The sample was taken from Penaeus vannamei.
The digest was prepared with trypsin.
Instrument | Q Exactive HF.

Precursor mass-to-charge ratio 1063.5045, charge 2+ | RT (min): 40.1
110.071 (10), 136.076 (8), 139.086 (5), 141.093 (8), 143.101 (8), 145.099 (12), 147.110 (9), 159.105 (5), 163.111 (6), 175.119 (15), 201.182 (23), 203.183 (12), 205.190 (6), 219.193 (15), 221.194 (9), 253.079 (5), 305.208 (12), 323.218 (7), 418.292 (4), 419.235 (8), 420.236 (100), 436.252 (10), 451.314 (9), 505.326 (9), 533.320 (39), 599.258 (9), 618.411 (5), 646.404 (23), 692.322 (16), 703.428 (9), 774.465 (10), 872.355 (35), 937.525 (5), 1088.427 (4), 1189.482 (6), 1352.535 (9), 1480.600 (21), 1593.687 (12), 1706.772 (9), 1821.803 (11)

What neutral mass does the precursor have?
2124.994 Da, obtained as 2 × (m/z − 1.00728).

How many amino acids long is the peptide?
The peptide has 16 residues.

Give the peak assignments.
[(175.119, "y1"), (599.258, "y4"), (872.355, "y7"), (1088.427, "y9"), (1189.482, "y10"), (1352.535, "y11"), (1480.600, "y13"), (1593.687, "y14"), (1706.772, "y15"), (420.236, "b1"), (533.320, "b2"), (646.404, "b3"), (703.428, "b4"), (774.465, "b5"), (937.525, "b6"), (505.326, "a2"), (618.411, "a3"), (136.076, "imm(Y)")]

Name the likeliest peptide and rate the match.
[iTRAQ8plex]-DIIGAYTTDSGEYTC[Carbamidomethyl]R (0.99)

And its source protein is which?
I-connectin (C7M84_016129, A0A3R7NSY1), residues 1164 to 1179; it is shared, with other genes numbering 1.

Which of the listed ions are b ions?
b1, b2, b3, b4, b5 and b6.

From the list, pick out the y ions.
y1, y4, y7, y9, y10, y11, y13, y14 and y15.

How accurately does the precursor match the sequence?
The calculated m/z is 1063.5043, so the error is +0.2 ppm.